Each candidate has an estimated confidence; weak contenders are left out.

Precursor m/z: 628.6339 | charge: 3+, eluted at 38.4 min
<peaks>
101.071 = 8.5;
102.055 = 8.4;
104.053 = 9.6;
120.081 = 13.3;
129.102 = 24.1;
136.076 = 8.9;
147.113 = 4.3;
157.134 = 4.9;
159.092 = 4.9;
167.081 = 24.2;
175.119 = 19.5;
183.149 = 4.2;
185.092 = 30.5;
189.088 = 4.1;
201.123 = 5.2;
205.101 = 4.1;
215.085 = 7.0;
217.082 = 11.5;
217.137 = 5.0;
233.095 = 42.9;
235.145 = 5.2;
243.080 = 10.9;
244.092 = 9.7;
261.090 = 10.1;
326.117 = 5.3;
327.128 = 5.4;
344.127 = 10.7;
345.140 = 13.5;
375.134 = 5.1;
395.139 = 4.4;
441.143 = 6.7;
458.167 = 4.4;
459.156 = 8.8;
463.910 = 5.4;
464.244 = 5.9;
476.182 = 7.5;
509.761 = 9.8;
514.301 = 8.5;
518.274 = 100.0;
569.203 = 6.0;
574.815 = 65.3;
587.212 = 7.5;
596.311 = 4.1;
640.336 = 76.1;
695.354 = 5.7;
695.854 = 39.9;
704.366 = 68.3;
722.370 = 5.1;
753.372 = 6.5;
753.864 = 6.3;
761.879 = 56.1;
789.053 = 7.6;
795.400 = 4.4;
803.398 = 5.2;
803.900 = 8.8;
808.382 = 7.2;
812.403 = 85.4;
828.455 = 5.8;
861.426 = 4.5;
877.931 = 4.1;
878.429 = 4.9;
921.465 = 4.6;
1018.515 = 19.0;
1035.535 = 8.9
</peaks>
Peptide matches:
1) EMTDQMLPLFSRMER (prob. 99%)
PTMs: none | Calculated mass: 1882.8740 Da | Precursor mass error: +3.1 ppm | Intensity explained: 78% | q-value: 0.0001 | Protein match: Serine/threonine protein kinase (Amuc_0589, B2UPE9) | Location: 711-725 | Species: Akkermansia muciniphila | Observed mass: 1882.880 Da | Order not fixed by the main ion series: P8-E14
Annotation: imm. Q 101.071, a1 102.055, imm. M 104.053, imm. F 120.081, y1 175.119, internal TD-28 189.088, internal TD 217.082, a2 233.095, b2-18 243.080, internal DQ 244.092, b2 261.090, internal TDQ-18 327.128, b3-18 344.127, internal TDQ 345.140, internal DQM 375.134, b4-18 459.156, internal MTDQ 476.182, y8-17(2+) 509.761, y8(2+) 518.274, y9(2+) 574.815, b5-18 587.212, y10(2+) 640.336, y11-18(2+) 695.354, y11-17(2+) 695.854, y11(2+) 704.366, y12-17(2+) 753.372, y12(2+) 761.879, y13-18(2+) 803.398, y13-18(2+) iso1 803.900, y6-17 808.382, y13(2+) 812.403, y14(2+) 877.931, y14(2+) iso1 878.429, y7-17 921.465, y8-17 1018.515, y8 1035.535

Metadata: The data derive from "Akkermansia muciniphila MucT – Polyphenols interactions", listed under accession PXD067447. In terms of species, the sample is from Akkermansia muciniphila ATCC BAA-835. The proteins had been digested by trypsin. Precursors were fragmented using HCD; instrument: Orbitrap Exploris 480.